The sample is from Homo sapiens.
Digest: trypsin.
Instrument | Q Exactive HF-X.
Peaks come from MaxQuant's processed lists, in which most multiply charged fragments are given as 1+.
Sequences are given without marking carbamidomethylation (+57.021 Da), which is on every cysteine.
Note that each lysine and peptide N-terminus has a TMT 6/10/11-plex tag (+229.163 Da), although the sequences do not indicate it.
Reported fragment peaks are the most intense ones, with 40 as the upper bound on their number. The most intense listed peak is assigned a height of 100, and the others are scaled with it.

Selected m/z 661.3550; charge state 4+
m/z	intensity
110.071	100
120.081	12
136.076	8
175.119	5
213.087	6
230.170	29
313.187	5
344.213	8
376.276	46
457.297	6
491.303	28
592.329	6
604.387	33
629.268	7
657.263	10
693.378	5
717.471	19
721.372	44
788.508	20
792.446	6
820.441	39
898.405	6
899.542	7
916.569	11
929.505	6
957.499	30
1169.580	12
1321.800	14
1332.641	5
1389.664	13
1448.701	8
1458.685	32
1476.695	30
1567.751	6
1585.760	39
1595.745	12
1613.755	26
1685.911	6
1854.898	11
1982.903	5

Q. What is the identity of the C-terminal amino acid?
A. K (lysine).

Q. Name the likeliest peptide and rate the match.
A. NFTEVHPDYGSHIQALLDK, secure

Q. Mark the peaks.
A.
110.071: immonium H
120.081: immonium F
136.076: immonium Y
213.087: internal PD
230.170: whole tag
313.187: internal IQA
344.213: b1
376.276: y1
491.303: y2
592.329: b3
604.387: y3
657.263: internal PDYGSH
693.378: a4
717.471: y4
721.372: b4
788.508: y5
792.446: a5
820.441: b5
899.542: y6-NH3
916.569: y6
929.505: a6
957.499: b6
1169.580: b8
1332.641: b9
1389.664: b10
1448.701: a11
1458.685: b11-H2O
1476.695: b11
1585.760: a12
1595.745: b12-H2O
1613.755: b12
1685.911: y13
1854.898: b14